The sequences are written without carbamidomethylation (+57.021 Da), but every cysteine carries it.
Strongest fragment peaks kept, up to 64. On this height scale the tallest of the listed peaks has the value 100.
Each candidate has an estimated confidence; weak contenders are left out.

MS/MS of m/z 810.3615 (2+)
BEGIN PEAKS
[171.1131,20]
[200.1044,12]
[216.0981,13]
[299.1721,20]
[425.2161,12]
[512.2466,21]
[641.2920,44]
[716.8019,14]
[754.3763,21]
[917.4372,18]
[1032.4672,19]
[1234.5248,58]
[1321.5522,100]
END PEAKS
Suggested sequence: VAQSSDDYLESYSR (very high)
Molecular formula: C68H102N18O28
Explained intensity: 100%
Bonds covered: 9 of 13
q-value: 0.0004
Protein match: Major facilitator superfamily (MFS) profile domain-containing protein (THAPSDRAFT_23782, B8C718)
Position in protein: 496-509
Order not fixed by the main ion series: V1-A2, S5-D6, Y12-R14
Marked peaks: 171.1131 b2 | 200.1044 internal AQ | 216.0981 internal QS | 299.1721 b3 | 425.2161 y3 | 512.2466 y4 | 641.2920 y5 | 716.8019 y12-NH3^2 | 754.3763 y6 | 917.4372 y7 | 1032.4672 y8 | 1234.5248 y10 | 1321.5522 y11

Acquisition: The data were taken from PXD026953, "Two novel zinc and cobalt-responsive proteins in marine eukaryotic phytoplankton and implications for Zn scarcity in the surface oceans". Sample details: organism: Thalassiosira pseudonana; strain: CCMP1335; material: whole cells; treatment: cobalt added (no zinc); time: log phase; medium: EDTA-buffered trace metal seawater medium. The enzyme used for digestion was trypsin. Which instrument? Q Exactive.